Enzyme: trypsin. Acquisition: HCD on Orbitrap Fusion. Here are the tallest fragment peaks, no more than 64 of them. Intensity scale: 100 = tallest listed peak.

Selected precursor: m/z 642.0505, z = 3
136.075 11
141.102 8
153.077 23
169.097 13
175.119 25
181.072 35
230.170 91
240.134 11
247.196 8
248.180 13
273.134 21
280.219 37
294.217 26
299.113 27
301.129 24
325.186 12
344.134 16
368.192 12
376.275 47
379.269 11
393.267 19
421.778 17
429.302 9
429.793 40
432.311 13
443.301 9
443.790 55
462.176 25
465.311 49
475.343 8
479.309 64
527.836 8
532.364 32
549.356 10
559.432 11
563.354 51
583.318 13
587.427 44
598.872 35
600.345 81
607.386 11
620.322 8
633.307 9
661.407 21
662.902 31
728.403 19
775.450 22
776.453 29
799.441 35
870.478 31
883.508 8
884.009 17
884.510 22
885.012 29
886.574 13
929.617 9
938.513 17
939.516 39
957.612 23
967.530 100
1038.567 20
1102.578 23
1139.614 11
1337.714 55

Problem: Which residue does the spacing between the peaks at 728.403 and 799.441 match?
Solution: The spacing comes out at 71.038. That corresponds to alanine (A), residue mass 71.037.

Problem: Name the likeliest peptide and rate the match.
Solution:
#1 (+229.16)-K(+229.16)PTTAPAAQPVQTR | 0.99

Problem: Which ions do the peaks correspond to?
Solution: 141.10: AP-CO internal | 169.10: AP internal | 175.12: y1 | 230.17: cleaved tag | 240.13: APA internal | 294.22: b1²⁺ | 325.19: QPV internal | 368.19: PAAQ internal | 393.27: b3²⁺ | 443.79: b4²⁺ | 479.31: b5²⁺ | 527.84: b6²⁺ | 559.43: a1 | 563.35: b7²⁺ | 583.32: y5-NH3 | 587.43: b1 | 598.87: b8²⁺ | 600.35: y5 | 662.90: b9²⁺ | 728.40: y6 | 799.44: y7 | 870.48: y8 | 886.57: b4 | 929.62: a5 | 957.61: b5 | 967.53: y9 | 1038.57: y10 | 1139.61: y11 | 1337.71: y13